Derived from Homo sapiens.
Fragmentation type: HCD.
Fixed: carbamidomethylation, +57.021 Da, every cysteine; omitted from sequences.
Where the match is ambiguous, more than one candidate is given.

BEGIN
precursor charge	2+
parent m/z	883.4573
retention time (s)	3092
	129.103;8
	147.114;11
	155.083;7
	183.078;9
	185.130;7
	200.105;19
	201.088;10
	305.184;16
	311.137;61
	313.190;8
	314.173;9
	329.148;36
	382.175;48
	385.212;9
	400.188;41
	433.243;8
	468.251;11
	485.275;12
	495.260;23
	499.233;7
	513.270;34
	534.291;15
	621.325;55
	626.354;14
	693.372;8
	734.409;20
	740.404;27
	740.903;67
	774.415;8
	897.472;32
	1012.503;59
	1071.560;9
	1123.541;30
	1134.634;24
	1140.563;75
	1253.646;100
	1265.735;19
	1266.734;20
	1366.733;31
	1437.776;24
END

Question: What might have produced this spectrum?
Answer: EAQALLQDYISTQSAK - confident, 99%

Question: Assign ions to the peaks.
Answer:
* 129.103 = y1-H2O
* 147.114 = y1
* 183.078 = b2-H2O
* 185.130 = internal AL
* 200.105 = internal AQ
* 201.088 = b2
* 305.184 = y3
* 311.137 = b3-H2O
* 313.190 = internal QAL
* 329.148 = b3
* 382.175 = b4-H2O
* 400.188 = b4
* 433.243 = y4
* 485.275 = a5
* 495.260 = b5-H2O
* 513.270 = b5
* 534.291 = y5
* 621.325 = y6
* 626.354 = b6
* 734.409 = y7
* 774.415 = y14-H2O++
* 897.472 = y8
* 1012.503 = y9
* 1123.541 = y10-NH3
* 1140.563 = y10
* 1253.646 = y11
* 1366.733 = y12
* 1437.776 = y13

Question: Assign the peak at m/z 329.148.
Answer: Peak m/z 329.148 -> b3: the first 3 residues (EAQ), charge 1+.